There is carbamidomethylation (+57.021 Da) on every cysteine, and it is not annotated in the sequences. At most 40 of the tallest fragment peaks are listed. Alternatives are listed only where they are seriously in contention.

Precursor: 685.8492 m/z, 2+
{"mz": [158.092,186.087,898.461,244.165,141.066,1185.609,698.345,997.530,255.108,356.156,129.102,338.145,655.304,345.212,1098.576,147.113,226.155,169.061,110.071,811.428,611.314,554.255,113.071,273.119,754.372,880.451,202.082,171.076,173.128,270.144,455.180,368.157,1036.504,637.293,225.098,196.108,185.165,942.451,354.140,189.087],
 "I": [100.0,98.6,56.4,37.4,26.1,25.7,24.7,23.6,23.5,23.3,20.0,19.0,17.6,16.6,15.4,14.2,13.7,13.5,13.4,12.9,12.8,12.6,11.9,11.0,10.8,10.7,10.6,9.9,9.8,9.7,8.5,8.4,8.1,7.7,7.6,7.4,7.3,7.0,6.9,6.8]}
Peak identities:
147.11 → y1 +K
244.17 → y2 +P
345.21 → y3 +T
611.31 → y5 +HE
698.35 → y6 +S
811.43 → y7 +L
898.46 → y8 +S
997.53 → y9 +V
1098.58 → y10 +T
1185.61 → y11 +S
186.09 → b2 +NA
273.12 → b3 +S
129.10 → y1-H2O
226.16 → y2-H2O
880.45 → y8-H2O
169.06 → b2-NH3
255.11 → b3-H2O
356.16 → b4-H2O
158.09 → a2
171.08 → internal-ST-H2O
189.09 → internal-ST
225.10 → internal-SH
354.14 → internal-SHE
368.16 → internal-HET
110.07 → Imm-H
Interpretation: NASTVSLSHETPK (confidence 99%)
Mods: none | Formula: C57H95N17O22 | Calculated mass: 1369.6838 Da | Precursor error: +0.1 ppm | Bond coverage: 10 of 12 | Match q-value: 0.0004 | Neutral mass: 1369.684 Da | Stretches of unproven order: N1-A2, H9-E10

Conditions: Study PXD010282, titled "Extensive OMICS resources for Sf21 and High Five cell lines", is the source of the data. Species listed for the study: Spodoptera frugiperda and Trichoplusia ni. The peptides come from proteins digested with trypsin. Where isotope peaks gave a fragment's charge, it was converted to its singly charged m/z.